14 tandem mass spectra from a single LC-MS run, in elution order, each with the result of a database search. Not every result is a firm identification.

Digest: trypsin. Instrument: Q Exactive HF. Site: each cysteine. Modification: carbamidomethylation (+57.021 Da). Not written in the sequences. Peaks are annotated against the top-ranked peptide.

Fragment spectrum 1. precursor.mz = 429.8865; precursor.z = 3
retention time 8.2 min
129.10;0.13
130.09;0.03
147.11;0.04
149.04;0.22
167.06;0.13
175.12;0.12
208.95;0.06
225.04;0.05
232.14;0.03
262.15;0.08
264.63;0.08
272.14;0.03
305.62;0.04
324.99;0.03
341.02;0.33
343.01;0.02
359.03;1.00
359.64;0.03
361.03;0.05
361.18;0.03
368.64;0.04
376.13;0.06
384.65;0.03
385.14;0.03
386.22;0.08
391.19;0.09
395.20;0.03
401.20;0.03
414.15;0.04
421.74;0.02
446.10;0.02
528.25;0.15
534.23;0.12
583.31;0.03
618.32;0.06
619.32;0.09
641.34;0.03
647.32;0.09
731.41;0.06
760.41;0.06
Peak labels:
y1: 175.12
y2: 262.15
y4++: 264.63
y3: 391.19
y4: 528.25
b4: 534.23
a5: 619.32
y5: 641.34
b5: 647.32
b6: 760.41
Possible sequences:
1. VRDM(diox)IIHESR [strong]
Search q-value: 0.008

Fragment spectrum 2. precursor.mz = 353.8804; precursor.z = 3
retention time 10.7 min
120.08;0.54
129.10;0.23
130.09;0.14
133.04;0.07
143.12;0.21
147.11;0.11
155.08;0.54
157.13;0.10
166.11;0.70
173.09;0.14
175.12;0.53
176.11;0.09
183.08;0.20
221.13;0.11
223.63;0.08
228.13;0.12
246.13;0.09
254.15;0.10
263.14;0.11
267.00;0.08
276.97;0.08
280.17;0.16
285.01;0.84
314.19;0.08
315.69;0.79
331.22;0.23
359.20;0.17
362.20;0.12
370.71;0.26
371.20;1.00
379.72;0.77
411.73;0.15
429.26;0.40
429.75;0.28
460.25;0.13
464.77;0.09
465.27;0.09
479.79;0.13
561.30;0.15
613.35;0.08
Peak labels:
y2++: 166.11
y1: 175.12
y3++: 223.63
internal VQ: 228.13
y4++: 280.17
y2-NH3: 314.19
y5++: 315.69
y2: 331.22
y6-H2O++: 370.71
y6-NH3++: 371.20
y6++: 379.72
y8++: 464.77
y8++ 13C: 465.27
Possible sequences:
1. KAVQALDRR as its M+3 isotope [strong]

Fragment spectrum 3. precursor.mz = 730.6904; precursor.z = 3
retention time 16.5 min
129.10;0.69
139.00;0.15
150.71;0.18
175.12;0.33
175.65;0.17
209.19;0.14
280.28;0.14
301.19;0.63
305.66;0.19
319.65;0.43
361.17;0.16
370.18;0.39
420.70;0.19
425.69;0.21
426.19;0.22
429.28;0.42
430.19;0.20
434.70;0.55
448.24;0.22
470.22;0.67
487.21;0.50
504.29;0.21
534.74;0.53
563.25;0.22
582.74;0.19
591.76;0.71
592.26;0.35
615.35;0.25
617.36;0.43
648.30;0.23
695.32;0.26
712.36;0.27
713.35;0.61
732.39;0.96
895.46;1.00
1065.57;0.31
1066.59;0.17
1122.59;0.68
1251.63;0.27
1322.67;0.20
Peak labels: none
Possible sequences: no peptide assigned

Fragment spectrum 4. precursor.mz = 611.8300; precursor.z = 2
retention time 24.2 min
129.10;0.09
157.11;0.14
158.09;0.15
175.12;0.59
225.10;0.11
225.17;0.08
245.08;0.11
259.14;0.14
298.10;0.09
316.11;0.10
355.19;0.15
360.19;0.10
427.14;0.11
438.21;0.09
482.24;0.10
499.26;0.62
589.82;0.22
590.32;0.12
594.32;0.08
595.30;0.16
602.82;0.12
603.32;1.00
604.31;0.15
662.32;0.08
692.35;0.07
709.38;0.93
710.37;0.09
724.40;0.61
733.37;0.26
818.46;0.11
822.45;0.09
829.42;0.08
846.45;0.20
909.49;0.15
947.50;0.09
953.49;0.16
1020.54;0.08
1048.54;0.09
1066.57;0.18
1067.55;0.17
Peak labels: none
Possible sequences: no confident match

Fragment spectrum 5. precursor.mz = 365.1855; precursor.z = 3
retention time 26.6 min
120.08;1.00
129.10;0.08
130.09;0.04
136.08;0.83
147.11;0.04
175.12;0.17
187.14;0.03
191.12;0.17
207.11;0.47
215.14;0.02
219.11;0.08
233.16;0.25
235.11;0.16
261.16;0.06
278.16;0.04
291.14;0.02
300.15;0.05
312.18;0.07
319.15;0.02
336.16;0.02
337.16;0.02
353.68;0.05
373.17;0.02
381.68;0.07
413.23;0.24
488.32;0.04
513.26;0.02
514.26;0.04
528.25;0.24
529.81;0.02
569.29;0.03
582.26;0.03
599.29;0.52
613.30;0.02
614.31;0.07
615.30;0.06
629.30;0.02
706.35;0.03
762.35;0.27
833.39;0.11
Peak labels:
F immonium: 120.08
Y immonium: 136.08
y1: 175.12
internal FA-CO: 191.12
internal AY-CO: 207.11
internal FA: 219.11
a2: 233.16
internal AY: 235.11
b2: 261.16
y5-H2O++: 291.14
y5++: 300.15
y2: 312.18
y6++: 381.68
y3: 413.23
y4: 528.25
y5-NH3: 582.26
y5: 599.29
y6: 762.35
y7: 833.39
Possible sequences:
1. LFAYADTHR [moderate]

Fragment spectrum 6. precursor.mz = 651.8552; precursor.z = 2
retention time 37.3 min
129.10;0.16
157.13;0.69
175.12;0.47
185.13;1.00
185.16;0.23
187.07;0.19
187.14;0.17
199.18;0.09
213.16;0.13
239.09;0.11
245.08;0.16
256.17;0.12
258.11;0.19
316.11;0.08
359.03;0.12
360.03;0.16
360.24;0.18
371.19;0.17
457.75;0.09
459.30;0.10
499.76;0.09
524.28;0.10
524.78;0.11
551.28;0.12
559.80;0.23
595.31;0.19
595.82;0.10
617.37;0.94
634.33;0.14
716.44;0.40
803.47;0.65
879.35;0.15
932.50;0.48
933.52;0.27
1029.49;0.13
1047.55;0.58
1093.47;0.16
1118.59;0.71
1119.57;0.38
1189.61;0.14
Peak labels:
a2: 157.13
y1: 175.12
b2: 185.13
internal AD: 187.07
internal DE: 245.08
b3: 256.17
internal AAD: 258.11
internal ADE: 316.11
y3: 360.24
b4: 371.19
y9-H2O++: 457.75
y4: 459.30
y10++: 524.28
y10++ 13C: 524.78
y11-NH3++: 551.28
y11++: 559.80
y12++: 595.31
y6: 617.37
y7: 716.44
y8: 803.47
y9: 932.50
y10: 1047.55
y11: 1118.59
y12: 1189.61
Possible sequences:
1. LAADESVGTVGKR [very strong]
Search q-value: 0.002

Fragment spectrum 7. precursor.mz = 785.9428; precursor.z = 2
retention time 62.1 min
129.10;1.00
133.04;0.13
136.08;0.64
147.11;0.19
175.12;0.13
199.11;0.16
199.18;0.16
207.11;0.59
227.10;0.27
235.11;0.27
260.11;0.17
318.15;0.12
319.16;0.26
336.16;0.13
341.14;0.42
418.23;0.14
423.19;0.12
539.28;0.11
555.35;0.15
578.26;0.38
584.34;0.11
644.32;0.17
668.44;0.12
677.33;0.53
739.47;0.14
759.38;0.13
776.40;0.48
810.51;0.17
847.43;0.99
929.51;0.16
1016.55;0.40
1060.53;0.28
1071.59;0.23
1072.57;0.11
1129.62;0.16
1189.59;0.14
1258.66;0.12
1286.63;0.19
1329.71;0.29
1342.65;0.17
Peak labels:
y1: 175.12
b5: 555.35
y8: 929.51
y9: 1016.55
y10: 1129.62
y11: 1258.66
y12: 1329.71
Possible sequences:
1. KLAELSGIEVDQIR [strong]
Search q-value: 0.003

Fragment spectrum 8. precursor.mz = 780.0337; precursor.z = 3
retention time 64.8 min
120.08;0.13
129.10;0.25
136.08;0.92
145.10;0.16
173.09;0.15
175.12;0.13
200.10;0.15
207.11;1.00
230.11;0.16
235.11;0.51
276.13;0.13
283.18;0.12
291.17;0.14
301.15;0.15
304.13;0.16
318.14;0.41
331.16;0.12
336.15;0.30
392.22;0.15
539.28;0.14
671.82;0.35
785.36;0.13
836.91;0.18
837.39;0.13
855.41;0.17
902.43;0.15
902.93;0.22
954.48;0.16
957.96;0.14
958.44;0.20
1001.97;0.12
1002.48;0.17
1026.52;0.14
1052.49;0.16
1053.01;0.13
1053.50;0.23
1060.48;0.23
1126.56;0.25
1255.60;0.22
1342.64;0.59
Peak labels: none
Possible sequences: unassigned

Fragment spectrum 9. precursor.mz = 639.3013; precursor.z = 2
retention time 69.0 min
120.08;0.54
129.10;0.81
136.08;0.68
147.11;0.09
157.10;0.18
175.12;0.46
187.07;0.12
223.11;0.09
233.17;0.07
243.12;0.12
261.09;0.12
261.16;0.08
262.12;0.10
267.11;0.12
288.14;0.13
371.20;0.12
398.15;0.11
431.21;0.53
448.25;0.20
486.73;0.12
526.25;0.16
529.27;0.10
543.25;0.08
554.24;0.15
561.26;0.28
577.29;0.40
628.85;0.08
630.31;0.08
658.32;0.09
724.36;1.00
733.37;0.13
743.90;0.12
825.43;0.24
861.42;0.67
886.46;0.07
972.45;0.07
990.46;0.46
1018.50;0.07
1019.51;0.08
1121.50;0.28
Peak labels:
F immonium: 120.08
a2: 129.10
b2: 157.10
y1: 175.12
internal ME: 261.09
internal EH: 267.11
b3: 288.14
internal MEH: 398.15
y7++: 431.21
y4: 448.25
y8-H2O++: 486.73
a5: 526.25
b5: 554.24
y9++: 561.26
y5: 577.29
y6: 724.36
y7: 861.42
y8-H2O: 972.45
y8: 990.46
y9: 1121.50
Possible sequences:
1. GVMEHFETATR [very strong]
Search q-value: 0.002

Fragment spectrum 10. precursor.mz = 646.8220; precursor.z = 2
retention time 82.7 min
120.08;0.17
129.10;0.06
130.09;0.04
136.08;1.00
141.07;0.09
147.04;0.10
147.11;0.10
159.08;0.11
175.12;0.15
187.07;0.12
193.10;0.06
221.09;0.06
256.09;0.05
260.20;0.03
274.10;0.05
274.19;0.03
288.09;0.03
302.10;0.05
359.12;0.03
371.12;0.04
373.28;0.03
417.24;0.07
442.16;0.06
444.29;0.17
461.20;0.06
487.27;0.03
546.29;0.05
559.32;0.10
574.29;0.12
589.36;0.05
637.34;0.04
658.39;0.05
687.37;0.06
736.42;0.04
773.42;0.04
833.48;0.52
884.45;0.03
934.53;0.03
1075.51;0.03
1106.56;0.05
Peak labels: none
Possible sequences: none found

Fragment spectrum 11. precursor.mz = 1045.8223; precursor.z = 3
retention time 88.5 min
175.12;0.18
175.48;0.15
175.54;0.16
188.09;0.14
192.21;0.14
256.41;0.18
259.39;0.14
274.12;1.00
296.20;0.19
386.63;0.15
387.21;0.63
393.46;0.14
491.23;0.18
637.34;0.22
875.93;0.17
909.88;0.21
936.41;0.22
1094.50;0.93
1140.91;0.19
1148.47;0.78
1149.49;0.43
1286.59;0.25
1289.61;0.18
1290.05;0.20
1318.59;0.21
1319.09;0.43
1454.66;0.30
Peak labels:
y1: 175.12
b2: 274.12
b3: 387.21
y4: 491.23
y8: 936.41
y19++: 1094.50
y10: 1148.47
Possible sequences:
1. LCLIGGVSM(ox)PPVDECTLKPDLCGDGVCR as its M+1 isotope [strong]
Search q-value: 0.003

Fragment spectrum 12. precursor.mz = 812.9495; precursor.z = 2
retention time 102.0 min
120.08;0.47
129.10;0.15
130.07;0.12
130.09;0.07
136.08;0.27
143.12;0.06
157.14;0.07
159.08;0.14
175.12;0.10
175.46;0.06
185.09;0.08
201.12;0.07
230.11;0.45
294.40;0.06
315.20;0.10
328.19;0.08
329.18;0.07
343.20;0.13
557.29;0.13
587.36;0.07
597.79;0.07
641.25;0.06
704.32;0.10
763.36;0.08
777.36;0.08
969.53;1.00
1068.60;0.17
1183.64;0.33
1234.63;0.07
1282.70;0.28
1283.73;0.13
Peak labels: none
Possible sequences: no confident match

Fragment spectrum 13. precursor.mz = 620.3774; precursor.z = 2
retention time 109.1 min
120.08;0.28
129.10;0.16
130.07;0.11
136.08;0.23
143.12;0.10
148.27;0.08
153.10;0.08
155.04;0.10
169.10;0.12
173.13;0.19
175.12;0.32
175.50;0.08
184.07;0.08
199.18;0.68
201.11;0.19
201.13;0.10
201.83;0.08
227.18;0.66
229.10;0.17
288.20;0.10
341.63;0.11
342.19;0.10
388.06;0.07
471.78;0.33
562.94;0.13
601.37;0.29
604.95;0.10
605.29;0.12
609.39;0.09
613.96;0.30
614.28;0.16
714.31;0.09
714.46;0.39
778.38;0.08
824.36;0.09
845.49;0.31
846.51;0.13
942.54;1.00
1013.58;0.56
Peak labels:
internal AP: 169.10
y1: 175.12
a2: 199.18
internal PM-CO: 201.11
b2: 227.18
internal PM: 229.10
y2: 288.20
internal PML: 342.19
y8++: 471.78
y5: 601.37
y6: 714.46
y7: 845.49
y8: 942.54
y9: 1013.58
Possible sequences:
1. ILAPMLAE(me)VIR [strong]
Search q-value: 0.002

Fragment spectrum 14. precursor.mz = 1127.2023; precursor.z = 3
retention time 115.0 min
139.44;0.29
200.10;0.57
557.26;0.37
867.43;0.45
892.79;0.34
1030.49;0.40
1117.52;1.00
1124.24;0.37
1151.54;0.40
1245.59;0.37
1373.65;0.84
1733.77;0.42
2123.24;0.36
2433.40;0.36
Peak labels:
b21++: 1117.52
y12: 1245.59
y13: 1373.65
Possible sequences:
1. MAEEGNVAEAVESLM(ox)GLEKQTRTGGDAHSTSR as its M+2 isotope [very weak]
2. M(ox)AEEGNVAEAVESLMGLEKQTRTGGDAHSTSR as its M+2 isotope [very weak]
3. SSAAGSGQAVHTYQTAEATITSVTDRTTTSHSR [very weak]